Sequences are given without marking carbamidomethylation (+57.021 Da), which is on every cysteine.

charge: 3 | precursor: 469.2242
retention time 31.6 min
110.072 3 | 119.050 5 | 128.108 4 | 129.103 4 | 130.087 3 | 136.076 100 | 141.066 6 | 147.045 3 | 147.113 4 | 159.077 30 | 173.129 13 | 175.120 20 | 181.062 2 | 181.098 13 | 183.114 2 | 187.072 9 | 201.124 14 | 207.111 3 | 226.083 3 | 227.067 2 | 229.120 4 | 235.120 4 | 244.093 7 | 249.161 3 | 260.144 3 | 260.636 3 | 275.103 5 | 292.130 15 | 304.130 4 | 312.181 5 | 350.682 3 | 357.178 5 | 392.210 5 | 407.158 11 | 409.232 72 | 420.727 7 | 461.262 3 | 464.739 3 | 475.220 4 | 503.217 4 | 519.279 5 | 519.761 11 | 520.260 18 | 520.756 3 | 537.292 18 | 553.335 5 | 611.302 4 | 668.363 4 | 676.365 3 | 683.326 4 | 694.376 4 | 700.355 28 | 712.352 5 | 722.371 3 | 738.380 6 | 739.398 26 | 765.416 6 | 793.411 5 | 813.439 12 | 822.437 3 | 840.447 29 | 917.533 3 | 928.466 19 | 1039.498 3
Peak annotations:
y1	175.120
y2	312.181
y3	409.232
y4	537.292
y5	700.355
y5^2+	350.682
y6	813.439
y7	928.466
y7^2+	464.739
b2	187.072
y3-17	392.210
y4-18	519.279
y4-17	520.260
y4-17^2+	260.636
y5-17	683.326
y8-17	1039.498
y8-18^2+	519.761
a2	159.077
int. DL-28	201.124
int. DL	229.120
int. PH	235.120
int. QD	244.093
int. YQ	292.130
int. QDL	357.178
int. YQD	407.158
imm H	110.072
imm Y	136.076
ID: DAYQDLYQPHR (confident, 99%)
Modified residues: none | Molecular formula: C62H88N18O20 | Explained intensity: 67% | Source protein: Voltage-dependent L-type calcium channel subunit beta-3 (CACNB3, P54284) | Residues: 431-441 | Protein's organism: Homo sapiens | Observed mass: 1404.651 Da

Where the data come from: The biological material was derived from Homo sapiens. Spectra were acquired by HCD fragmentation.